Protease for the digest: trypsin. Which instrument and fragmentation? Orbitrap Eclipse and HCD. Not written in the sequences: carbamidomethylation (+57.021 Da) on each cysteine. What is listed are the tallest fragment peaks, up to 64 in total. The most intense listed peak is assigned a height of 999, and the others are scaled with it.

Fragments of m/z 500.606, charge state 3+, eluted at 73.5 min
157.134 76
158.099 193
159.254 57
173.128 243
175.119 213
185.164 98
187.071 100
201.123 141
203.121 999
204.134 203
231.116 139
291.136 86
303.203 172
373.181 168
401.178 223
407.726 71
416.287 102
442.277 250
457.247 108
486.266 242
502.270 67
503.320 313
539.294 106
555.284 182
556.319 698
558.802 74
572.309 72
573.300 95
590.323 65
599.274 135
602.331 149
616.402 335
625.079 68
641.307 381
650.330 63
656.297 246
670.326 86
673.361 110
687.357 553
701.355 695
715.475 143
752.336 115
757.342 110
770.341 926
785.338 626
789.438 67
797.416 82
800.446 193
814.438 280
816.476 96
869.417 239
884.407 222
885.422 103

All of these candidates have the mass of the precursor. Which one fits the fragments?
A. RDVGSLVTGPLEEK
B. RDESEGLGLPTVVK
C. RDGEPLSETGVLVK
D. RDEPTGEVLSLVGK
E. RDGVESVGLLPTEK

Selected: D, RDEPTGEVLSLVGK.

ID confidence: 0.99
Peak assignments: y2 (204.134), y3 (303.203), y4 (416.287), y5 (503.320), y6 (616.402), y7 (715.475), b3 (401.178), b5 (599.274), b6 (656.297), b7 (785.338), b8 (884.407), b5-18^2+ (291.136), a3 (373.181), a7 (757.342)